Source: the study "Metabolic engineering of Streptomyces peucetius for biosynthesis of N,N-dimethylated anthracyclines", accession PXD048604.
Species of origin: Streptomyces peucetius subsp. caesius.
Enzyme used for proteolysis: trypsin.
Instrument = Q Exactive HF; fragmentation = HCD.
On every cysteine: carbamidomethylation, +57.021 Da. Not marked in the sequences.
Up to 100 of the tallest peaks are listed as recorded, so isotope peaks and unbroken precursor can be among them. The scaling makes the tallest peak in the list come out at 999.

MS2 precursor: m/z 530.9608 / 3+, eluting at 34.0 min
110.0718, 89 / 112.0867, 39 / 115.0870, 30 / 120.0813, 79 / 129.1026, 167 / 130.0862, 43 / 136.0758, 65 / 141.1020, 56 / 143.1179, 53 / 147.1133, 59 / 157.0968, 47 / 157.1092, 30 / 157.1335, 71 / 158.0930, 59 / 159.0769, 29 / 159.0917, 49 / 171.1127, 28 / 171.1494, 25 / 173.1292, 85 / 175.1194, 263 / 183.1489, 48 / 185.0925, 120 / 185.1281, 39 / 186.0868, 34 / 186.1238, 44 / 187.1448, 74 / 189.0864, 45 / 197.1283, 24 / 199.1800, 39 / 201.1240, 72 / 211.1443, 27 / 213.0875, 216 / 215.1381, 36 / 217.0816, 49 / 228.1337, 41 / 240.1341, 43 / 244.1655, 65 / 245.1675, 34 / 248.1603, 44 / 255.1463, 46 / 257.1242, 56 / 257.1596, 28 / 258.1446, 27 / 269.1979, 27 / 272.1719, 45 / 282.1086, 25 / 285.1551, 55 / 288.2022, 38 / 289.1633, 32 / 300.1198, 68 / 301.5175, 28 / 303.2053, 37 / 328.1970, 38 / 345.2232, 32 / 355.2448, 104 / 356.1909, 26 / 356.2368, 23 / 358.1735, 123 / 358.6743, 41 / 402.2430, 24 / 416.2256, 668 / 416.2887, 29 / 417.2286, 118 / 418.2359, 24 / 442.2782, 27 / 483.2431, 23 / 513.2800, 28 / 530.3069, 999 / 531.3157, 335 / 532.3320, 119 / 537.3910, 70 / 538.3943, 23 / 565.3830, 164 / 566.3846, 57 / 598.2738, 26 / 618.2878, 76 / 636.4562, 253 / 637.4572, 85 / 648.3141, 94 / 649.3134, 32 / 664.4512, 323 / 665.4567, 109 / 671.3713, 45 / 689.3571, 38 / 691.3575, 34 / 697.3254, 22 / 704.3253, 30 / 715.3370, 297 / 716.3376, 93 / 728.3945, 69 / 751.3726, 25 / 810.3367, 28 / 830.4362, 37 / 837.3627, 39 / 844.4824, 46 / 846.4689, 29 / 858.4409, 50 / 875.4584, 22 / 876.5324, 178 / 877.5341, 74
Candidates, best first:
1) VVRPLVPDPSDPSGR | 0.99
Modified residues: none
Formula: C69H115N21O22
Calculated monoisotopic mass: 1589.8526 Da
Cleavages seen: 7 of 14
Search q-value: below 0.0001
Observed mass: 1589.861 Da
Ions assigned:
| m/z | ion |
|---|---|
| 112.0867 | imm. R-17 |
| 157.1092 | y1-18 |
| 158.0930 | y1-17 |
| 171.1494 | a2 |
| 175.1194 | y1 |
| 257.1242 | y5-18^2 |
| 282.1086 | int DPS-18 |
| 300.1198 | int DPS |
| 355.2448 | b3 |
| 358.1735 | y7^2 |
| 358.6743 | y7^2+i |
| 416.2256 | y4 |
| 417.2286 | y4+i |
| 418.2359 | y4+2i |
| 537.3910 | a5 |
| 538.3943 | a5+i |
| 565.3830 | b5 |
| 566.3846 | b5+i |
| 618.2878 | y6 |
| 636.4562 | a6 |
| 637.4572 | a6+i |
| 664.4512 | b6 |
| 665.4567 | b6+i |
| 697.3254 | y7-18 |
| 715.3370 | y7 |
| 716.3376 | y7+i |
| 876.5324 | b8 |
| 877.5341 | b8+i |